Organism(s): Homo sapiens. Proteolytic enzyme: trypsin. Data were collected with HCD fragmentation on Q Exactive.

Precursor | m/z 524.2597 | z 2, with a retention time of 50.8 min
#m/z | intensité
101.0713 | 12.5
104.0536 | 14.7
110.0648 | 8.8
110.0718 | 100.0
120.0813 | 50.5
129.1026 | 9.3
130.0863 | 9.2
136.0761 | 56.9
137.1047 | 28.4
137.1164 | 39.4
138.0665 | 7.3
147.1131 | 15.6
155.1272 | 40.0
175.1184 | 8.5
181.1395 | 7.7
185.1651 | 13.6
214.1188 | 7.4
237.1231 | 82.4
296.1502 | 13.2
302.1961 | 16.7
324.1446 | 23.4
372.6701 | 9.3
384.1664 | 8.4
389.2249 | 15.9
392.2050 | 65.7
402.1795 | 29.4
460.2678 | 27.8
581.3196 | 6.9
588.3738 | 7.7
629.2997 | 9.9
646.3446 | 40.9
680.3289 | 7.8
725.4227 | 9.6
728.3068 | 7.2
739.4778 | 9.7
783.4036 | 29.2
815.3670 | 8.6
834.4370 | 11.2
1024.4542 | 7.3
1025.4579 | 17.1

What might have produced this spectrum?
#1 TYHWASFK[Label:13C(6)15N(2)] (firm)

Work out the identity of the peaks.
155.1272: y1
302.1961: y2
389.2249: y3
460.2678: y4
646.3446: y5
783.4036: y6
392.2050: y6 2+
402.1795: b3
137.1164: y1-H2O
384.1664: b3-H2O
237.1231: a2
296.1502: int(HW-CO)
324.1446: int(HW)
110.0718: imm. H
120.0813: imm. F
136.0761: imm. Y